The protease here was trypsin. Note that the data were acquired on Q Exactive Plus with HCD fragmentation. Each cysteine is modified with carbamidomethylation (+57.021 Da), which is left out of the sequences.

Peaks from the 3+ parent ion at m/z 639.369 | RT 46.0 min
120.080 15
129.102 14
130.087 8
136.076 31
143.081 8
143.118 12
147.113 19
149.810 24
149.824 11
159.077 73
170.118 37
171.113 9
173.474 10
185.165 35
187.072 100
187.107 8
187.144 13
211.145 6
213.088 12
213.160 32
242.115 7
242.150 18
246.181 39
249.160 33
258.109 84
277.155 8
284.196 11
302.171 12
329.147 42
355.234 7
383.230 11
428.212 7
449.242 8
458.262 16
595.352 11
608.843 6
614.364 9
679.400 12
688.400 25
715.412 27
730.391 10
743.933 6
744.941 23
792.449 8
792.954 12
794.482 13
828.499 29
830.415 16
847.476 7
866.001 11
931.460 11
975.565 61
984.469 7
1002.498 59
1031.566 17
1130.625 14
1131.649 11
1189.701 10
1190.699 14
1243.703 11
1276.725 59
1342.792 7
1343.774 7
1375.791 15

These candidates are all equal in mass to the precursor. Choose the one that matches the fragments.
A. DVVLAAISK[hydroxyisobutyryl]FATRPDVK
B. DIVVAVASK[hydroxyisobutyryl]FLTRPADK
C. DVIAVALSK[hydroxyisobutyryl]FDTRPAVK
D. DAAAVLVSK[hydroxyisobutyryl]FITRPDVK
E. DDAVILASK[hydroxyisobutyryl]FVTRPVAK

D, which is DAAAVLVSK[hydroxyisobutyryl]FITRPDVK.

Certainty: probable
Assigned peaks: [(120.080, "Imm-F"), (129.102, "y1-H2O"), (130.087, "y1-NH3"), (143.081, "internal AA"), (143.118, "internal AV-CO"), (147.113, "y1"), (159.077, "a2"), (171.113, "internal AV"), (185.165, "internal VL-CO"), (187.072, "b2"), (187.107, "internal VS"), (213.088, "internal PD"), (213.160, "internal VL"), (242.150, "internal AAV"), (246.181, "y2"), (258.109, "b3"), (284.196, "internal AVL"), (302.171, "internal SK[hydroxyisobutyryl]"), (329.147, "b4"), (355.234, "internal AAVL"), (428.212, "b5"), (449.242, "internal SK[hydroxyisobutyryl]F"), (458.262, "y4"), (595.352, "y9++"), (614.364, "y5"), (679.400, "y11-H2O++"), (688.400, "y11++"), (715.412, "y6"), (744.941, "y12++"), (794.482, "y13++"), (828.499, "y7"), (975.565, "y8"), (1189.701, "y9"), (1190.699, "y9 isotope"), (1276.725, "y10"), (1375.791, "y11")]